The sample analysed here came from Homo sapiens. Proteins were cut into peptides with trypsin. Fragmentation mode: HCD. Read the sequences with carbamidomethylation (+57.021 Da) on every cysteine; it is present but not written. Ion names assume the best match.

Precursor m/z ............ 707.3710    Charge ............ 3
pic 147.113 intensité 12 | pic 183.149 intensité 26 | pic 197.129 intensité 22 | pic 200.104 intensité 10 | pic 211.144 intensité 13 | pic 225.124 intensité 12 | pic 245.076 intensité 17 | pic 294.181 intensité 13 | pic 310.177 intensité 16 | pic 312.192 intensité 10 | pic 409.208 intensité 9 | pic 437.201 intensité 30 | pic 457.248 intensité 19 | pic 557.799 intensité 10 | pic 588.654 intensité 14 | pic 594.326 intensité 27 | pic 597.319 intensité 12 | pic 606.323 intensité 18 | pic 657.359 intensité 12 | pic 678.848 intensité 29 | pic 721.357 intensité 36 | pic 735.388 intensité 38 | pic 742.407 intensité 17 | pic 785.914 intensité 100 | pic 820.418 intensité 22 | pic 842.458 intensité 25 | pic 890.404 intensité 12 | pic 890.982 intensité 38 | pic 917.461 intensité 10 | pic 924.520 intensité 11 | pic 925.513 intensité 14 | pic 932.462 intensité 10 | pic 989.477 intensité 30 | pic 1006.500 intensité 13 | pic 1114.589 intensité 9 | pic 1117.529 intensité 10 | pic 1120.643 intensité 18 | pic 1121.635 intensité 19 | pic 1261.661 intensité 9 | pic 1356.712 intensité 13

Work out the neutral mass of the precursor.
The neutral mass is 2119.091 Da, from (m/z − 1.00728) × 3.

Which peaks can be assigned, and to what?
y1: 147.113
internal PL-CO: 183.149
a2: 197.129
internal PL: 211.144
b2: 225.124
internal PLT-H2O: 294.181
y2: 310.177
internal PLT: 312.192
a4: 409.208
b4: 437.201
y3: 457.248
y14³⁺: 594.326
y9²⁺: 597.319
y10²⁺: 678.848
y11²⁺: 735.388
y12²⁺: 785.914
y13²⁺: 842.458
y14²⁺: 890.982
y7-NH3: 1006.500

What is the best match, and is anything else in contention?
(pyro)-QLDPLTIYGIRCHLFYK
How sure: firm